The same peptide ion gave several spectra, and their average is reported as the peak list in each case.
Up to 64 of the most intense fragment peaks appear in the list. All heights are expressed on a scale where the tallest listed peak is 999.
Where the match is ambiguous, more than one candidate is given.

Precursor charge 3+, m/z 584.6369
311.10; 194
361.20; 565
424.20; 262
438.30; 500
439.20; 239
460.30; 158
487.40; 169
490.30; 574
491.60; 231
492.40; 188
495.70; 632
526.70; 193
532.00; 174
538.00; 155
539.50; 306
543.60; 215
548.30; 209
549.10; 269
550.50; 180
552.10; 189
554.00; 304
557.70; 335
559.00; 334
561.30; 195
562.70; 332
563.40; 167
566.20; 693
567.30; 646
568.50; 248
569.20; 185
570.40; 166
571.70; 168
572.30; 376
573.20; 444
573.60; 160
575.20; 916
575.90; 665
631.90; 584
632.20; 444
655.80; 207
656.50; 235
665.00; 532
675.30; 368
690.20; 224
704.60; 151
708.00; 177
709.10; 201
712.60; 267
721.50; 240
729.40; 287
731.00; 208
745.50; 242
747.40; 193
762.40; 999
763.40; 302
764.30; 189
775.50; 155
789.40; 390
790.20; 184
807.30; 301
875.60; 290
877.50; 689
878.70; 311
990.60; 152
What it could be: {"YFLPENIISNADVTR": "very strong, 99%"}
Matched intensity: 37%
Residues whose order the peaks leave open: Y1-F2, P4-E5, N6-I7, D12-T14
Ions assigned: 490.30 [y(4)], 561.30 [y(5)], 675.30 [y(6)], 762.40 [y(7)], 875.60 [y(8)], 438.30 [y(8)(2+)], 552.10 [y(10)(2+)], 665.00 [y(12)(2+)], 721.50 [y(13)(2+)], 311.10 [b(2)], 424.20 [b(3)], 877.50 [b(7)], 990.60 [b(8)], 495.70 [b(8)(2+)], 539.50 [b(9)(2+)], 631.90 [b(11)(2+)], 789.40 [b(14)(2+)], 747.40 [b(6)-NH3], 763.40 [y(7) M+1]

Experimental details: This one is from Schizosaccharomyces pombe. MS2 fragmentation method: CID. Fragment m/z values are accurate only to about 0.5.